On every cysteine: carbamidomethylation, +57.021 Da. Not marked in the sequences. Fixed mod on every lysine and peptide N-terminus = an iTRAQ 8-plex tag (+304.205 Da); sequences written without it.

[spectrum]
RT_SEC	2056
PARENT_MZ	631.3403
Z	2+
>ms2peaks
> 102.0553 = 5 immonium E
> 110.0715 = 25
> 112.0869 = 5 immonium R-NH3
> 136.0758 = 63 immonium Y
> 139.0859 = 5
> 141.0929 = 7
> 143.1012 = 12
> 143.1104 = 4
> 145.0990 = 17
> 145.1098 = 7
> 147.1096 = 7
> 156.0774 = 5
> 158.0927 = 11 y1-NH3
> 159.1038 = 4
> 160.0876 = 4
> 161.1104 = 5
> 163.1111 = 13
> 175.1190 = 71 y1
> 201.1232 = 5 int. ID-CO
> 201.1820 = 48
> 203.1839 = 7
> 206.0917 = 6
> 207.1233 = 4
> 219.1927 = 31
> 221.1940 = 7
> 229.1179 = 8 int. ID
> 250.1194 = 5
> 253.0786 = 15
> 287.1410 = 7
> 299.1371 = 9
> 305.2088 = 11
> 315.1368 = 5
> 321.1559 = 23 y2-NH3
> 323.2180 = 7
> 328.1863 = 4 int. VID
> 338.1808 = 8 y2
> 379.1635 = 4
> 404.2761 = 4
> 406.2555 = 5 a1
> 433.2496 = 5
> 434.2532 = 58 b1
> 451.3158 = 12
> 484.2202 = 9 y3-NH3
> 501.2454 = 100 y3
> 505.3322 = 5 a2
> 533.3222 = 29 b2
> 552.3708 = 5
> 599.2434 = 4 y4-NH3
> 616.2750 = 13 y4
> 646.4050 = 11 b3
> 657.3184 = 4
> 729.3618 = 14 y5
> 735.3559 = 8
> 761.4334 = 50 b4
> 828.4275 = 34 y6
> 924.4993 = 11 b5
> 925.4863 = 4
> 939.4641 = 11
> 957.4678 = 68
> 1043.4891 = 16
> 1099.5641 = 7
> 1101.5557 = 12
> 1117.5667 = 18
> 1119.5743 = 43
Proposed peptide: EVIDYYR
Match probability: 99%
Competing matches: nothing close
Modifications: only the fixed ones
Chemical formula: C51[13C]7H88N13[15N]O17
Source protein: Mitochondrial import inner membrane translocase subunit TIM50 (C7M84_009798, A0A3R7NF98)
Position in protein: 340-346

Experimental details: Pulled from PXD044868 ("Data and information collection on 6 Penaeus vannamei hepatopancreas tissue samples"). Sampled organism(s): Penaeus vannamei. Recorded for this sample: material: hepatopancreas; treatment: white spot syndrome virus infection; time: 12 h post infection. The peptides come from proteins digested with trypsin. Spectra were acquired on Q Exactive HF.